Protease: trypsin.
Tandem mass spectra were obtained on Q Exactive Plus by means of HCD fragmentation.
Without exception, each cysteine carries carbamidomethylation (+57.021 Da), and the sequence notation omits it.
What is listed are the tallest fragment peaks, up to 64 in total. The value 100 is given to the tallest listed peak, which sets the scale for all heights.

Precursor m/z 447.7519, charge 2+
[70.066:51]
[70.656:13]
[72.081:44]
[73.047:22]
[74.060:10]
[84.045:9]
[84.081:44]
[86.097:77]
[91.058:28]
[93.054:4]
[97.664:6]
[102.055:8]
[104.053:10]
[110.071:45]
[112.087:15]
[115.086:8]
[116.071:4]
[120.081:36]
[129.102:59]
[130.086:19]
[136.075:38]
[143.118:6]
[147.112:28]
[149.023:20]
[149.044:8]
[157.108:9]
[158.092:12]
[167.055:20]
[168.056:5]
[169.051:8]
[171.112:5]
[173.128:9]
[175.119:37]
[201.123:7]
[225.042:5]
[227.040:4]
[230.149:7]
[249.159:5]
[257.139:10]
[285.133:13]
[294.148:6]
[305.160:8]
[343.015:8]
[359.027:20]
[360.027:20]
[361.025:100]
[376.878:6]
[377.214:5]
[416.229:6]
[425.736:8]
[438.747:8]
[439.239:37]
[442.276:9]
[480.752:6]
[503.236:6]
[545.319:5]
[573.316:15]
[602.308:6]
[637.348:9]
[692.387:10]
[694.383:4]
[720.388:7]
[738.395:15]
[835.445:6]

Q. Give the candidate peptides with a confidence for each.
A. RTAIMFR
Probability: 0.99

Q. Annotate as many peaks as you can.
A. 74.060 = imm T, 86.097 = imm L/I, 104.053 = imm M, 112.087 = imm R-NH3, 120.081 = imm F, 157.108 = y1-H2O, 158.092 = y1-NH3, 175.119 = y1, 305.160 = y2-NH3, 438.747 = prec-H2O^2, 439.239 = prec-NH3^2, 442.276 = b4, 545.319 = a5, 573.316 = b5, 637.348 = y5, 692.387 = a6, 720.388 = b6, 738.395 = y6